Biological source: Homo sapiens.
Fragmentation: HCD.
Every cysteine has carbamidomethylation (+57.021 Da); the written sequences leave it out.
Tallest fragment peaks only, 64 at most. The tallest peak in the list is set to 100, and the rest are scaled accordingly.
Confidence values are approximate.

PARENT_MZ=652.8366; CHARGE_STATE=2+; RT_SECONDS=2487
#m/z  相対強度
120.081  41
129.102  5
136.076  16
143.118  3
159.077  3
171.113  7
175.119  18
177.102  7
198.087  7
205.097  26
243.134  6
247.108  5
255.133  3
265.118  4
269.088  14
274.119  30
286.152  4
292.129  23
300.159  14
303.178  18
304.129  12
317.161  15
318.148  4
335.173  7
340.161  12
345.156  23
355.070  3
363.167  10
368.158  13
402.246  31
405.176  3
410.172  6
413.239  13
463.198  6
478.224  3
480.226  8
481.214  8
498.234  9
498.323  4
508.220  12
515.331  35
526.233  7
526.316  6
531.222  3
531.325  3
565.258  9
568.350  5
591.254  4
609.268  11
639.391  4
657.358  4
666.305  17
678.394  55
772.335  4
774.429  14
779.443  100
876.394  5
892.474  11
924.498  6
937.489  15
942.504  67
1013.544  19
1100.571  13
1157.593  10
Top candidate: FGSAYTYIVQR
Confidence in the match: 0.99
PTMs: none
Precursor error: +2.0 ppm
Cleavages seen: 10 of 10
From protein: Solute carrier family 15 member 1 (SLC15A1, P46059)
Order taken from the database: none
Interpreted peaks: imm F = 120.08 | imm Y = 136.08 | internal SA = 159.08 | y1 = 175.12 | a2 = 177.10 | b2 = 205.10 | internal YT-18 = 247.11 | internal YT = 265.12 | b3-18 = 274.12 | y2-17 = 286.15 | b3 = 292.13 | y2 = 303.18 | a4 = 335.17 | b4-18 = 345.16 | b4 = 363.17 | y3 = 402.25 | a5 = 498.23 | b5-18 = 508.22 | y4 = 515.33 | b5 = 526.23 | b6-18 = 609.27 | y5 = 678.39 | b7-18 = 772.34 | y6 = 779.44 | y7-18 = 924.50 | y7 = 942.50 | y8 = 1013.54 | y9 = 1100.57 | y10 = 1157.59